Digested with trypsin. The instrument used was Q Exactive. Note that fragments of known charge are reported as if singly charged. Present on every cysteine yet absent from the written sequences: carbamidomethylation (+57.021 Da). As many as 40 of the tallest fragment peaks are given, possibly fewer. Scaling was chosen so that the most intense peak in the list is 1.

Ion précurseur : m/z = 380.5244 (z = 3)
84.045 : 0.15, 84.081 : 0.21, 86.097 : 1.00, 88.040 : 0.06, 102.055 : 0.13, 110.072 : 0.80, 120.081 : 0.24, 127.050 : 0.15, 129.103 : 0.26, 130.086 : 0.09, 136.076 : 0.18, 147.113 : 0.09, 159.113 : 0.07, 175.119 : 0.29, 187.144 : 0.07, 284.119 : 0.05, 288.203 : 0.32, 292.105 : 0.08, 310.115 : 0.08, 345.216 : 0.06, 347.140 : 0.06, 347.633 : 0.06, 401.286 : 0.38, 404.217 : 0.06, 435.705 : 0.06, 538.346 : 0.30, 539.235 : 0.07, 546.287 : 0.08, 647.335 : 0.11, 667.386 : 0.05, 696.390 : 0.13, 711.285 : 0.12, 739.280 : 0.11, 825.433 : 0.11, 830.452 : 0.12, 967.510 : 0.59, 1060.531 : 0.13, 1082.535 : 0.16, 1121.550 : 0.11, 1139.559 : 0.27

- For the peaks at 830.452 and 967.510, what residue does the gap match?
  The spacing of 137.058 matches histidine (H), whose residue mass is 137.059.

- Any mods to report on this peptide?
  Modifications to report: none.

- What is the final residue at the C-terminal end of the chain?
  K = lysine.

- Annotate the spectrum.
  imm. L/I	86.10
imm. H	110.07
y8	967.51
parent	1139.56
y1-H2O	129.10
imm. K-NH3	84.08
imm. Y	136.08
y9	1082.54
y7	830.45
y1	147.11
y1-NH3	130.09
b3	310.12
b3-H2O	292.11
imm. D	88.04
y6	667.39

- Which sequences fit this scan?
  GDHYVLNGHK (0.99)